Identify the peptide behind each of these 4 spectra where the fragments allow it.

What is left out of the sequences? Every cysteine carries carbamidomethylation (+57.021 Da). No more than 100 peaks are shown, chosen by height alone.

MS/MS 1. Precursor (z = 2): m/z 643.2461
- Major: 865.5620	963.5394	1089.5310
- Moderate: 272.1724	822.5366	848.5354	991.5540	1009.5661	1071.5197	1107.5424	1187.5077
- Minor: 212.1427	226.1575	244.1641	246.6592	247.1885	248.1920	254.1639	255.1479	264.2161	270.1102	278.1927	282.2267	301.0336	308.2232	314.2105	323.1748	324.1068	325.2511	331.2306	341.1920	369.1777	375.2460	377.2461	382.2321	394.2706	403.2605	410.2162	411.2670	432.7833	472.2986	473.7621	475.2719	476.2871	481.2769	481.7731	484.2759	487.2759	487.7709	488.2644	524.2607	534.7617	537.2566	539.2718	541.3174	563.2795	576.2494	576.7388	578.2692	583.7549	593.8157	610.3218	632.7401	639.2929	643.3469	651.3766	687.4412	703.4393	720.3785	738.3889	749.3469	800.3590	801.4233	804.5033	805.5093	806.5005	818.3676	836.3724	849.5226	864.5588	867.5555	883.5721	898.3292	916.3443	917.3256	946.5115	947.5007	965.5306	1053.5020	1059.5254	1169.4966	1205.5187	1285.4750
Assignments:
- y2, 272.17
- b7-98, 916.34
- y5-98, 541.32
- y3-98, 341.19
- y5, 639.29
- b3-98, 382.23
- b6-98, 749.35
- y2-17, 255.15
- b2, 324.11
Top hit: RS(+79.97)RS(+79.97)LSS(+79.97)PR
Match confidence: unlikely
Other candidates: RS(+79.97)RSLS(+79.97)S(+79.97)PR (unlikely); RSRS(+79.97)LS(+79.97)S(+79.97)PR (unlikely)

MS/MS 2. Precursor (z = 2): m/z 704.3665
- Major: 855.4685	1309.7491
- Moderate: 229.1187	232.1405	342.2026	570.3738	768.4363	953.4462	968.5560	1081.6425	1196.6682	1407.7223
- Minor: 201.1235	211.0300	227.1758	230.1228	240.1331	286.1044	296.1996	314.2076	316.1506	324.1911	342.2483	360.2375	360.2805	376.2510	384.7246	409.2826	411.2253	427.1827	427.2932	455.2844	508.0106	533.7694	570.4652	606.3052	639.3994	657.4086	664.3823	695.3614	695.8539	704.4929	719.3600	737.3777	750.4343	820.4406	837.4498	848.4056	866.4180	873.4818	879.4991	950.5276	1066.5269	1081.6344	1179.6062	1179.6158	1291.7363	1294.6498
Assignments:
- y8-98, 855.47
- y8, 953.45
- b3, 342.20
- y9-98, 968.56
- y5, 570.37
- prec, 1407.72
- b2, 229.12
- y7-98, 768.44
- y2, 232.14
- y11-98, 1196.67
- y9, 1066.53
- y10, 1179.62
- y6-98, 639.40
- y3, 360.24
- a2, 201.12
- y9^2, 533.77
- a4, 427.29
- y6, 737.38
- a3, 314.21
- b9-98, 950.53
- y10-98, 1081.63
- y11, 1294.65
- b4, 455.28
- prec-17^2, 695.85
- prec-18^2, 695.36
- internal LI, 227.18
- b3-18, 324.19
- b2 13C, 230.12
- y7, 866.42
- y6-18, 719.36
- y7-18, 848.41
- y7-98^2, 384.72
Top hit: LDLISES(+79.97)PIKGR
Match confidence: confident
Precursor error: +1.0 ppm | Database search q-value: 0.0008 | Protein match: Heterogeneous nuclear ribonucleoprotein K (HNRNPK, P61978)

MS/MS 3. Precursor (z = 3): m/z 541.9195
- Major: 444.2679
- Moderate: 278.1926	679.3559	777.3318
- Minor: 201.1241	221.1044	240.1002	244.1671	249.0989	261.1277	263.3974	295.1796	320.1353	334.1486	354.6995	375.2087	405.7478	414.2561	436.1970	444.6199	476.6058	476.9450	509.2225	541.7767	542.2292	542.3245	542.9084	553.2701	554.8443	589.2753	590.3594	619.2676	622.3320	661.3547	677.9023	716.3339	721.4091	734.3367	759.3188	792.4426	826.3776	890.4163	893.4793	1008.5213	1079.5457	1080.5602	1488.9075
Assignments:
- y7-98, 679.36
- y7, 777.33
- y2, 244.17
- b2, 261.13
- y7-18, 759.32
- y6-98, 622.33
- y11-98, 1079.55
- y8-98, 792.44
- y10-98, 1008.52
- y8, 890.42
- y9-98, 893.48
- b7-18, 716.33
- y5, 619.27
- y11^2, 589.28
- b7, 734.34
Top hit: LM(+15.99)SVADTLGTAHS(+79.97)PK
Match confidence: confident
Precursor error: -0.5 ppm | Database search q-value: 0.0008 | Protein match: Probable E3 ubiquitin-protein ligase IRF2BPL (IRF2BPL, Q9H1B7)

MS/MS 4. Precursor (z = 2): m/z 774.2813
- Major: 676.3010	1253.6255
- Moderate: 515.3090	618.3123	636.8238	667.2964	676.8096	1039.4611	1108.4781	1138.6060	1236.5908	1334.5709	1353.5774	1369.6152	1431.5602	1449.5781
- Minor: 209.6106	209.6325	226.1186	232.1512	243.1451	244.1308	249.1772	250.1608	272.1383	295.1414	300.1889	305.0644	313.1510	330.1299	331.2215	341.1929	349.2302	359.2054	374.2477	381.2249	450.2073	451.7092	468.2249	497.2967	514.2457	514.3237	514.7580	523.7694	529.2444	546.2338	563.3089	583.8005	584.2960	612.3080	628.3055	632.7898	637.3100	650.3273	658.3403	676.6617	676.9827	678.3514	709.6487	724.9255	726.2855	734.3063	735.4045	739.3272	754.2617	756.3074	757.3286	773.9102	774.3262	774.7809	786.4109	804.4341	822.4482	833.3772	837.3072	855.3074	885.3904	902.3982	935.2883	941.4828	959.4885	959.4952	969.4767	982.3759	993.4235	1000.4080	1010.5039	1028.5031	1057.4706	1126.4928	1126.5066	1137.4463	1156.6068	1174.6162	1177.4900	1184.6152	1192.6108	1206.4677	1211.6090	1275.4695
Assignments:
- y10-98, 1334.57
- y8-98, 1039.46
- y4, 515.31
- b3-98, 313.15
- y9-98, 1206.47
- b2-18, 226.12
- y7-98, 902.40
- y4-18, 497.30
- b7-98, 935.29
- y6-98, 735.40
- b4-98, 450.21
- y8, 1137.45
- y6, 833.38
- b6-98, 754.26
- b2, 244.13
- y7-98^2, 451.71
- y2, 331.22
- y7-18, 982.38
- b10-98, 1275.47
Top hit: DKS(+79.97)HS(+79.97)HT(+79.97)PSRR
Match confidence: likely
Other candidates: DKS(+79.97)HS(+79.97)HTPS(+79.97)RR (unlikely)
Protein match: Serine/arginine repetitive matrix protein 2 (SRRM2, Q9UQ35)

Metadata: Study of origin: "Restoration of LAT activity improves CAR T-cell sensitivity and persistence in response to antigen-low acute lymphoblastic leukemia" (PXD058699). The sample comes from Homo sapiens. Proteins were proteolysed with trypsin. The instrument in this experiment was Q Exactive HF-X. The peak lists were processed by MaxQuant, which moves fragments of known charge to their 1+ m/z.